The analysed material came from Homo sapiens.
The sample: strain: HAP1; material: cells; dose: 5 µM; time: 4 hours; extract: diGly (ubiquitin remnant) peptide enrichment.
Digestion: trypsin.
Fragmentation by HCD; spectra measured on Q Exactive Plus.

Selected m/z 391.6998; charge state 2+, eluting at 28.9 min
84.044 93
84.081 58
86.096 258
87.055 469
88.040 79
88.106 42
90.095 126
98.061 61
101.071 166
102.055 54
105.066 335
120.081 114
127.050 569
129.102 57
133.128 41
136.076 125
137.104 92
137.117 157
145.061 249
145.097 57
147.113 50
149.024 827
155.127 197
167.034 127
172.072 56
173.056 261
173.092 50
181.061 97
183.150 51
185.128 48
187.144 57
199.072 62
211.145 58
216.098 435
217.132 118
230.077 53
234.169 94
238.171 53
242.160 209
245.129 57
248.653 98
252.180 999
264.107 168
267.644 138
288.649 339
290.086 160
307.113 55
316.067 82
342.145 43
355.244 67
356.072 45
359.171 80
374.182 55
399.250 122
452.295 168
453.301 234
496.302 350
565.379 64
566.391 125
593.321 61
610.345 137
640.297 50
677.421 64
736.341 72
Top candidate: GDNPFPK(+8) 0.99
Modified residues: a heavy SILAC label on K7
Formula: C29[13C]6H51N7[15N]2O11
Error: +0.1 ppm
Bond coverage: 5 of 6
Source protein: Aldo-keto reductase family 1 member A1 (AKR1A1, P14550)
Position in protein: 121-127
Protein's organism: Homo sapiens
Neutral mass: 781.385 Da
Residues the ladder does not order: G1-D2
Peak identities:
| m/z | ion |
|---|---|
| 155.127 | y1 |
| 252.180 | y2 |
| 399.250 | y3 |
| 496.302 | y4 |
| 248.653 | y4²⁺ |
| 610.345 | y5 |
| 173.056 | b2 |
| 137.117 | y1-H2O |
| 234.169 | y2-H2O |
| 593.321 | y5-NH3 |
| 145.061 | a2 |
| 359.171 | int NPF |
| 87.055 | N immonium |
| 88.040 | D immonium |
| 120.081 | F immonium |